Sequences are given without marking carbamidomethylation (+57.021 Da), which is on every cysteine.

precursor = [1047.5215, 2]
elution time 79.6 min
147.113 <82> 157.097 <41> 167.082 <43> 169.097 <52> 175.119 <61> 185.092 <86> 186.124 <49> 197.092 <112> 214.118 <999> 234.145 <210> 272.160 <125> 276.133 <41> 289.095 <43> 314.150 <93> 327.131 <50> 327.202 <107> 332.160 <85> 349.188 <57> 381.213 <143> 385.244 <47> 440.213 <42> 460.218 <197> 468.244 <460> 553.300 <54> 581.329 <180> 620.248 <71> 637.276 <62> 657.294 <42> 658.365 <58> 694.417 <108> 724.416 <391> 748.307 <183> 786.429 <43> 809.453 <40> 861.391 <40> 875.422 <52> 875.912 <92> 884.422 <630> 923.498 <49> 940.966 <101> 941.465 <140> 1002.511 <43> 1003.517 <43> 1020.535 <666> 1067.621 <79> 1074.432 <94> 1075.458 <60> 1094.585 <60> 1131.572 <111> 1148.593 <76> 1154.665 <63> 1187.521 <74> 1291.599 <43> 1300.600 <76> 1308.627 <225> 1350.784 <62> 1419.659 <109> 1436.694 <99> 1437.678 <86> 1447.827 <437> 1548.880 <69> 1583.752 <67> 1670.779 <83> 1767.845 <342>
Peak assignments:
147.113  y1 +K
234.145  y2 +S
381.213  y3 +F
468.244  y4 +S
581.329  y5 +I
694.417  y6 +I
1020.535  y9 +PND
1148.593  y10 +Q
1308.627  y11 +C
1436.694  y12 +Q
1583.752  y13 +F
1670.779  y14 +S
1767.845  y15 +P
884.422  y15++
940.966  y16++ +I
214.118  b2 +VN
327.202  b3 +I
1003.517  y9-NH3
1131.572  y10-NH3
1291.599  y11-NH3
1419.659  y12-NH3
875.422  y15-H2O++
875.912  y15-NH3++
197.092  b2-NH3
186.124  a2
157.097  PS-CO internal
167.082  PS-H2O internal
185.092  PS internal
276.133  FQ internal
289.095  QC internal
314.150  PSF-H2O internal
327.131  PND internal
332.160  PSF internal
440.213  PNDI internal
460.218  PSFQ internal
553.300  PNDII internal
620.248  PSFQC internal
748.307  PSFQCQ internal
941.465  y16++ 13C
Proposed sequence: VNIPSFQCQPNDIISFSK
Confidence: very strong, 99%
Modifications: only the fixed ones
Formula: C93H144N24O29S
Calculated mass: 2093.0252 Da
Precursor mass error: +1.6 ppm
Cleavages seen: 14 of 17
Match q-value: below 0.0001
From protein: Small ribosomal subunit protein uS4c (rps4, D1J700)
Location: 121-138
Organism: Ectocarpus siliculosus
Precursor neutral mass: 2093.028 Da

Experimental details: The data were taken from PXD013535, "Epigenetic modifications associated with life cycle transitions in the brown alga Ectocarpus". Sample origin: Ectocarpus siliculosus. Recorded for this sample: strain: Ec32; material: histones from isolated nuclei; extract: acid-extracted histones, SDS-PAGE gel band, protease digest. Protein cleavage by trypsin. Fragment spectra were generated by HCD and measured on Q Exactive HF-X.